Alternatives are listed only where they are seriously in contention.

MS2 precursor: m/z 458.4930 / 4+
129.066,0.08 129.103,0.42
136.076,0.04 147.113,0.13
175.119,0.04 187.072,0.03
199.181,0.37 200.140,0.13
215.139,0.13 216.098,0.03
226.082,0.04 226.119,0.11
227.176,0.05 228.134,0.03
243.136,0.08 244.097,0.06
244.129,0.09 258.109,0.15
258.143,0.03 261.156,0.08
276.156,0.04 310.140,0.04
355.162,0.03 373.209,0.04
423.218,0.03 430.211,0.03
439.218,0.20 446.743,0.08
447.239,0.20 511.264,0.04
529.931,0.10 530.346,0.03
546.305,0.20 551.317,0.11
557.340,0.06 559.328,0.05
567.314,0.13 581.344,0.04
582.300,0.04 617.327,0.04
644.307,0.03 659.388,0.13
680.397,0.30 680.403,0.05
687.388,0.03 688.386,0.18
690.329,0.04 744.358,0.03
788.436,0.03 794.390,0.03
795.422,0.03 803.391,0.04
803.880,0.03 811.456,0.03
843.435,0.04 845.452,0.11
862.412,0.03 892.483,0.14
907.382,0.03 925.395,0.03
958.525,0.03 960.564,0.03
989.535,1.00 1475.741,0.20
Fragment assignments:
147.113 y1 +K
276.156 y2 +E
439.218 y3 +Y
567.314 y4 +K
680.397 y5 +I
795.422 y6 +D
892.483 y7 +P
446.743 y7++
989.535 y8 +P
373.209 y9+++ +K
1475.741 y12 +NED
227.176 b2 +LI
129.103 y1-H2O
258.143 y2-H2O
794.390 y13-NH3++
199.181 a2
215.139 IE-CO internal
243.136 IE internal
244.129 DK internal
310.140 PPD internal
551.317 PPDIK internal
617.327 PDIKY internal
136.076 imm. Y
Likeliest peptide: LIENEDKPPDIKYEK (99%)
Precursor error: +1.0 ppm
Backbone bonds with an ion: 11 of 14
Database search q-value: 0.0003
Species: Trichoplusia ni

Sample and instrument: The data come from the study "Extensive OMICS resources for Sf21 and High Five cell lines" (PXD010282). The study covers Spodoptera frugiperda and Trichoplusia ni. The proteins had been digested by trypsin. These are deconvoluted peaks, so an ion of higher charge, the precursor included, can appear at its 1+ m/z.